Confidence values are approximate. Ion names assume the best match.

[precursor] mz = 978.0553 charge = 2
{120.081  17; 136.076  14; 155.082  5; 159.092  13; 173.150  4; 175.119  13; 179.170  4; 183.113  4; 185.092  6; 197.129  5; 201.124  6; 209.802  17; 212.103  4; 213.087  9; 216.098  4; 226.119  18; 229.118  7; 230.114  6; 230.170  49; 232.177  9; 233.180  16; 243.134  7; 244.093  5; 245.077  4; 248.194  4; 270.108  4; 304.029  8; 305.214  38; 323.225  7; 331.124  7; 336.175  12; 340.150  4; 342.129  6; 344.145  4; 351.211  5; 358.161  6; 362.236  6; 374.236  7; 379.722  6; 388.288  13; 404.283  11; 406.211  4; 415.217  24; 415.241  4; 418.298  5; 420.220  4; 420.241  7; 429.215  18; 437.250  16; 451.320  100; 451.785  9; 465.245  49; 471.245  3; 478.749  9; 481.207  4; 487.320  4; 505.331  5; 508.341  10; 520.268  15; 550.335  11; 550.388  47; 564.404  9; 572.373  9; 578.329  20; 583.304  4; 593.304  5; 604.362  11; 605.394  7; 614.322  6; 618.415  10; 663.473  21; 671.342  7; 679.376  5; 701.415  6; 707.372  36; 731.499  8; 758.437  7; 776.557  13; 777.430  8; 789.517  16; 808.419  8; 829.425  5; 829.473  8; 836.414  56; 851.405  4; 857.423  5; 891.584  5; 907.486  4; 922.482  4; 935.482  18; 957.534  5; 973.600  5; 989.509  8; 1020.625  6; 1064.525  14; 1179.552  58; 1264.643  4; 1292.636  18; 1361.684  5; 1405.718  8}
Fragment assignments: y1 +K(+304.21) 451.320, y2 +V 550.388, y3 +I 663.473, y4 +L 776.557, y5 +D 891.584, y6 +E 1020.625, b1 +(+304.21)-C(+57.02) 465.245, b2 +L 578.329, b3 +E 707.372, b4 +E 836.414, b5 +V 935.482, b6 +E 1064.525, b7 +D 1179.552, b8 +L 1292.636, b9 +I 1405.718, a1 437.250, a2 550.335, a3 679.376, a4 808.419, a5 907.486, a8 1264.643, int EV-28 201.124, int EV 229.118, int LE 243.134, int ED 245.077, int EEV-18 340.150, int VED 344.145, int EEV 358.161, int LEEV 471.245, cleaved tag 305.214
Peptide matches:
- (+304.21)-C(+57.02)LEEVEDLIVK(+304.21) | high, 99%
Formula: C74[13C]14H149N15[15N]4O27S | Theoretical neutral mass: 1954.0942 Da | Error: +0.9 ppm | Bond coverage: 10 of 10 | Protein match: 4-aminobutyrate aminotransferase, mitochondrial (Abat, P50554) | Residues: 269-279 | Protein's organism: Rattus norvegicus | Order taken from the database: none

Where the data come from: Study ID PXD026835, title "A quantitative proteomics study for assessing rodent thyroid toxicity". In terms of species, the sample is from Rattus norvegicus. Recorded for this sample: strain: Wistar (RjHan:WI), male; material: liver; fraction: 2. Digested with trypsin. The mass spectrometer used was Q Exactive HF, with HCD as the fragmentation method.